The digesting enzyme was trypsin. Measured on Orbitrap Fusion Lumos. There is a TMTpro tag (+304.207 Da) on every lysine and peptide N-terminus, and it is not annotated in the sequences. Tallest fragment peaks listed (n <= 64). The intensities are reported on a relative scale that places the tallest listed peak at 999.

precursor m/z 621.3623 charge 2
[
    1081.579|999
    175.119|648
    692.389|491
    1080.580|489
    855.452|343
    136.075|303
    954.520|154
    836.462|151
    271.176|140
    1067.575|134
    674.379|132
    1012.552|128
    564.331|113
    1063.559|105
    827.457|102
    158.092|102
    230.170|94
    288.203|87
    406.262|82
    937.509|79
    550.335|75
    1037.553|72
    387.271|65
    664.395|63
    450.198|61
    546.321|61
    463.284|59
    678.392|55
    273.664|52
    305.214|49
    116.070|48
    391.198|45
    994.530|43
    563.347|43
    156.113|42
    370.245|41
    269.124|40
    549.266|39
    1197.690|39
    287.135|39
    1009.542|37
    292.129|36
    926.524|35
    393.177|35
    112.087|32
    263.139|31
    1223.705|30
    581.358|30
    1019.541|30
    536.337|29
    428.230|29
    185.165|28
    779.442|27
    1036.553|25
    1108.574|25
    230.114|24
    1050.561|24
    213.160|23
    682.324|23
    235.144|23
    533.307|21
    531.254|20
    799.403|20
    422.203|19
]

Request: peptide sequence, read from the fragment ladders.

The 2+ precursor ion, m/z 621.3623, has neutral mass 1240.710 Da.

y ions, from the C-terminus, starting at water plus a proton (19.018):
y1 175.119: +156.101 = R
y2 288.203: +113.084 = L/I
y3 387.271: +99.068 = V
y4 550.335: +163.064 = Y
y5 678.392: +128.057 = Q
y6 779.442: +101.050 = T
y7 836.462: +57.020 = G
From: last y ion; to: whole peptide (MH+); difference: 405.26 = T with the terminal +304.21

The b series goes from the N-terminus, and its starting value is a proton (1.007):
b1 406.262: +405.255 = T with the terminal +304.21
b2 463.284: +57.022 = G
b3 564.331: +101.047 = T
b4 692.389: +128.058 = Q
b5 855.452: +163.063 = Y
b6 954.520: +99.068 = V
Final b -> MH+ less water: 269.19 = maybe L/I + R; order not shown

Record: peptide TGTQYVLR, matched; mass 1240.710 Da, calculated. These steps cannot tell L from I.

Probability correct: 99%
Assignments: 175.119 [y1], 288.203 [y2], 387.271 [y3], 550.335 [y4], 678.392 [y5], 779.442 [y6], 836.462 [y7], 406.262 [b1], 463.284 [b2], 564.331 [b3], 692.389 [b4], 855.452 [b5], 954.520 [b6], 158.092 [y1-17], 271.176 [y2-17], 370.245 [y3-17], 533.307 [y4-17], 546.321 [b3-18], 674.379 [b4-18], 536.337 [a3], 664.395 [a4], 827.457 [a5], 926.524 [a6], 185.165 [int. VL-28], 213.160 [int. VL], 230.114 [int. TQ], 235.144 [int. YV-28], 263.139 [int. YV], 269.124 [int. GTQ-18], 287.135 [int. GTQ], 292.129 [int. QY], 391.198 [int. QYV], 393.177 [int. TQY], 450.198 [int. GTQY], 112.087 [imm R-17], 136.075 [imm Y], 305.214 [tag ion]